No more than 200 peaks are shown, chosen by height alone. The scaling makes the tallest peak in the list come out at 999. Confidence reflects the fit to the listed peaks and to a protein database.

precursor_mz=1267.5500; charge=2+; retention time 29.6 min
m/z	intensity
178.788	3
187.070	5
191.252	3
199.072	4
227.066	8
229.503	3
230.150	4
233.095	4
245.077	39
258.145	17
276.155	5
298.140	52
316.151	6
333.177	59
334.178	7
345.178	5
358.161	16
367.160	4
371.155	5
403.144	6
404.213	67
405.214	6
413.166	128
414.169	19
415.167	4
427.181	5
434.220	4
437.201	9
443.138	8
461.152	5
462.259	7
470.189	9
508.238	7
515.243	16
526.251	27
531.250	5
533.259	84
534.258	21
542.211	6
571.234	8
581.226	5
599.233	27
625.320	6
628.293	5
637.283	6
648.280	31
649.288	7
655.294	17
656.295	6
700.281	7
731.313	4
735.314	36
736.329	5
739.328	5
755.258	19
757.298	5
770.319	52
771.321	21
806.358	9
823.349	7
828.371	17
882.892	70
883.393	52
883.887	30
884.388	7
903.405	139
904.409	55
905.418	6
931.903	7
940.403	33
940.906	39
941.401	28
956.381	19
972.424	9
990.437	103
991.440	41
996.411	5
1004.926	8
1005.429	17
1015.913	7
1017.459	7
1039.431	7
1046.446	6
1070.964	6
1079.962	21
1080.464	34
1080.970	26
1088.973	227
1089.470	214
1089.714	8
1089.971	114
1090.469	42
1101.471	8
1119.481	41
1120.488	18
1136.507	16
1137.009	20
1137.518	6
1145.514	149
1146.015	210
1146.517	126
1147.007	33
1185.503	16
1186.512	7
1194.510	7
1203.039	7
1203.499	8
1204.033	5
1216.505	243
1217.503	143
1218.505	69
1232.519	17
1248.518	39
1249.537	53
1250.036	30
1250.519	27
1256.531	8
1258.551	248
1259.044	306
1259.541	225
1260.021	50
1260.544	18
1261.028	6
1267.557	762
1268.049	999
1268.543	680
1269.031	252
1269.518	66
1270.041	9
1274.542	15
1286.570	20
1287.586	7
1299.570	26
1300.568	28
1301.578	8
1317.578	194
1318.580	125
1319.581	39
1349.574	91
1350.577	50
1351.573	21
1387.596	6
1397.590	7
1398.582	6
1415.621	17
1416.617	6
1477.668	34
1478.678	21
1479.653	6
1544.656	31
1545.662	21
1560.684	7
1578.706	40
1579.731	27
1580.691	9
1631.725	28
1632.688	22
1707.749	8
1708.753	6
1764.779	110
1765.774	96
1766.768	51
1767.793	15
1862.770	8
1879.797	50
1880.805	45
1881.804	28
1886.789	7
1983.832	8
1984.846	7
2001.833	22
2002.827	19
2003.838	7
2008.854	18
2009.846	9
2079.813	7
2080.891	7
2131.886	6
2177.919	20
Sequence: EDLPAEN[Deamidated]GETKTEESPASDEAGEK
Confidence in the match: confident, 99%
Modifications: deamidation on N7
Elemental formula: C102H160N26O49
Monoisotopic mass: 2533.0827 Da
Share of listed intensity explained: 51%
Organism: Homo sapiens
Precursor neutral mass: 2533.085 Da
Explained peaks: internal-GE at 187.070, b2-H2O at 227.066, internal-TK at 230.150, b2 at 245.077, y2-H2O at 258.145, y2 at 276.155, internal-PAE at 298.140, y3-NH3 at 316.151, y3 at 333.177, y3 isotope at 334.178, b3 at 358.161, internal-PASD at 371.155, internal-N[Deamidated]GET at 403.144, y4 at 404.213, y4 isotope at 405.214, internal-PAEN[Deamidated] at 413.166, internal-PAEN[Deamidated] isotope at 414.169, b4-H2O at 437.201, internal-PAEN[Deamidated]G at 470.189, b5-H2O at 508.238, y5-H2O at 515.243, b5 at 526.251, y5 at 533.259, y5 isotope at 534.258, internal-PASDEA at 571.234, internal-PAEN[Deamidated]GE at 599.233, b6-H2O at 637.283, y6 at 648.280, y6 isotope at 649.288, b6 at 655.294, b6 isotope at 656.295, y7 at 735.314, y14++ at 739.328, b7 at 770.319, b7 isotope at 771.321, y8 at 806.358, y17++ at 882.892, y17++ isotope at 883.393, y17++ 2nd isotope at 883.887, y17++ 3rd isotope at 884.388, y9 at 903.405, y9 isotope at 904.409, y9 2nd isotope at 905.418, y18-NH3++ at 931.903, y18++ at 940.403, y18++ isotope at 940.906, y18++ 2nd isotope at 941.401, b9 at 956.381, y10-H2O at 972.424, y10 at 990.437, y10 isotope at 991.440, y19-NH3++ at 996.411, y19++ at 1004.926, y19++ isotope at 1005.429, b10-H2O at 1039.431, y21-H2O++ at 1079.962, y21-NH3++ at 1080.464, y21-NH3++ isotope at 1080.970, y21++ at 1088.973, y21++ isotope at 1089.470, y21++ 2nd isotope at 1089.971, y21++ 3rd isotope at 1090.469, b21++ at 1101.471, y11 at 1119.481, y11 isotope at 1120.488, y22-H2O++ at 1136.507, y22-H2O++ isotope at 1137.009, y22-H2O++ 2nd isotope at 1137.518, y22++ at 1145.514, y22++ isotope at 1146.015, y22++ 2nd isotope at 1146.517, b23-H2O++ at 1185.503, b23++ at 1194.510, y23++ at 1203.039, y12 at 1248.518, prec-H2O++ at 1258.551, prec-H2O++ isotope at 1259.044, prec-H2O++ 2nd isotope at 1259.541, b12 at 1286.570, y13 at 1349.574, y13 isotope at 1350.577, y13 2nd isotope at 1351.573, b13-H2O at 1397.590, b13-H2O isotope at 1398.582, b13 at 1415.621, b13 isotope at 1416.617, y14 at 1477.668, y14 isotope at 1478.678, b14 at 1544.656, b14 isotope at 1545.662, y15-H2O at 1560.684, y15 at 1578.706, y16 at 1707.749, y16 isotope at 1708.753, y17 at 1764.779, y17 isotope at 1765.774, y17 2nd isotope at 1766.768, y18-NH3 at 1862.770, y18 at 1879.797, y18 isotope at 1880.805, y18 2nd isotope at 1881.804, b18 at 1886.789, b19-H2O at 1983.832, b19-H2O isotope at 1984.846, b19 at 2001.833, b19 isotope at 2002.827, b19 2nd isotope at 2003.838, y19 at 2008.854, y19 isotope at 2009.846

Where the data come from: The sample derives from Homo sapiens. Recorded for this sample: material: peripheral blood mononuclear cell nuclear extract; treatment: none (nuclear proteome); extract: nuclear extract, FASP digest; method: label-free, SAX fractionation; fraction: SAX pH 3. For digestion, trypsin was used. Dissociation method: HCD.